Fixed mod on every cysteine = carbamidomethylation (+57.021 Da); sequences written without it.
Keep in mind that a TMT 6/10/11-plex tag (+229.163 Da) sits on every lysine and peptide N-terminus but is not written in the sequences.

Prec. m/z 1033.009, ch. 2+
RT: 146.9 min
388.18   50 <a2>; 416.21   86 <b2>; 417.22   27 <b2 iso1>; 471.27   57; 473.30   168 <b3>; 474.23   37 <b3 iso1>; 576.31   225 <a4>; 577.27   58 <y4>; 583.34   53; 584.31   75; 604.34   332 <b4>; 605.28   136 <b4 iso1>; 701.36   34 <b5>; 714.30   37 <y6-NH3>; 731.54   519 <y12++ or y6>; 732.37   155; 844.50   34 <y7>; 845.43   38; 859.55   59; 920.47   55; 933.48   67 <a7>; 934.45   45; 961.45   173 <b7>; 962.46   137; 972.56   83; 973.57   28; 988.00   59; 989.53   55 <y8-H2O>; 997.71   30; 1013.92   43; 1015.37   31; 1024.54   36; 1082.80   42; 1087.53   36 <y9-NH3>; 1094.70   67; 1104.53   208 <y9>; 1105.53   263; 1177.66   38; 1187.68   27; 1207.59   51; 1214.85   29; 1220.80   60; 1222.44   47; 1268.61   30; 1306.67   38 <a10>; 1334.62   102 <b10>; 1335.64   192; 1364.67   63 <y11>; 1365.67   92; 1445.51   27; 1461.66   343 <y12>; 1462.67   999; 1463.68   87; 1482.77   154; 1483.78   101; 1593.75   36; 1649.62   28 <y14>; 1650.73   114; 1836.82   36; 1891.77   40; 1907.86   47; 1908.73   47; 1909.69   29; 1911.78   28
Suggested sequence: GEGMPPYPYLPGICER
Confidence: firm
Calculated monoisotopic mass: 2064.0012 Da
Matched intensity: 44%
Backbone bonds with an ion: 8 of 15
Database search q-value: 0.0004
Observed mass: 2064.003 Da
Residues whose order the peaks leave open: G1-E2, P6-Y7, P8-Y9, P11-G12, I13-R16

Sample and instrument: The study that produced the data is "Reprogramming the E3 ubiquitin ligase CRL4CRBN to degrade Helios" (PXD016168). The analysed material came from Homo sapiens. The sample: run type: fraction series; strain: Jurkat; material: cells; health: T-cell acute lymphoblastic leukemia cell line; time: 4 hours; tmt channels: vehicle (DMSO) x3, ALV1 1 µM, ALV2 1 µM; fraction: 1. Protease: trypsin. MS/MS on Orbitrap Fusion Lumos, fragmentation by CID. Fragment tolerance: 0.5 m/z.